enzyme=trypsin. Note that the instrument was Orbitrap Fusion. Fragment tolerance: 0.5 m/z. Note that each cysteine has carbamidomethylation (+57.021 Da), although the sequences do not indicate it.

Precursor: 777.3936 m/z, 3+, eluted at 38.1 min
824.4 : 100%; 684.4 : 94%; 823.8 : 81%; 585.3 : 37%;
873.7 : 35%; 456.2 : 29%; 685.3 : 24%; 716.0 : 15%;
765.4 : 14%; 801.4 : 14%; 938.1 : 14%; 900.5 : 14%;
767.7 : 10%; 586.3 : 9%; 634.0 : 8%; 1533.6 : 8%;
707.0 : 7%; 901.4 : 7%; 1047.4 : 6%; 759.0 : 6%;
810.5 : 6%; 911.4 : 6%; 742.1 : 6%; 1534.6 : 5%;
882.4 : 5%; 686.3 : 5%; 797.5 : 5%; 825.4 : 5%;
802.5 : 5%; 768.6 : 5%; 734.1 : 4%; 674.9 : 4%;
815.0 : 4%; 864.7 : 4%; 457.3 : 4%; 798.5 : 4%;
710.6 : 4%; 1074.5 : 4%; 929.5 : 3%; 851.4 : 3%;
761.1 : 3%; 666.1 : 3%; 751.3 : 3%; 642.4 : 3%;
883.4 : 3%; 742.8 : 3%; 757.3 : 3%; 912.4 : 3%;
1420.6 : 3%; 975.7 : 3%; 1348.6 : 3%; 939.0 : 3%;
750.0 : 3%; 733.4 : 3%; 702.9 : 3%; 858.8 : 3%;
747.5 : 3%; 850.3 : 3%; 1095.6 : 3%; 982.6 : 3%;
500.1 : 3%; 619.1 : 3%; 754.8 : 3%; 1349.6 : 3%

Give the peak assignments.
456.2 = y4; 585.3 = y5 +E; 684.4 = y6 +V; 797.5 = y7 +I; 982.6 = y9 +AN; 642.4 = y12 2+ +DGE; 716.0 = y13 2+ +F; 765.4 = y14 2+ +V; 801.4 = b7; 900.5 = b8 +V; 1047.4 = b9 +F; 1348.6 = b12 +DGE; 674.9 = b12 2+; 1533.6 = b14 +AN; 767.7 = b14 2+; 823.8 = b15 2+ +I; 873.7 = b16 2+ +V; 938.1 = b17 2+ +E; 634.0 = y12-NH3 2+; 882.4 = b8-H2O; 457.3 = y4 isotope; 586.3 = y5 isotope; 685.3 = y6 isotope; 802.5 = b7 isotope; 883.4 = b8-H2O isotope; 901.4 = b8 isotope; 1349.6 = b12 isotope; 1534.6 = b14 isotope

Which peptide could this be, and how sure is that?
  LEGTVDWVFDGEANIVEPIAR (confidence 99%)

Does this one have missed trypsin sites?
Missed cleavages: none.

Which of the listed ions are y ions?
y4, y5, y6, y7, y9, y12, y13 and y14.

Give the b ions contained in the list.
b7, b8, b9, b12, b14, b15, b16 and b17.

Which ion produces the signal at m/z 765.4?
m/z 765.4 represents y14 2+, namely the last 14 residues (VFDGEANIVEPIAR), charge 2+.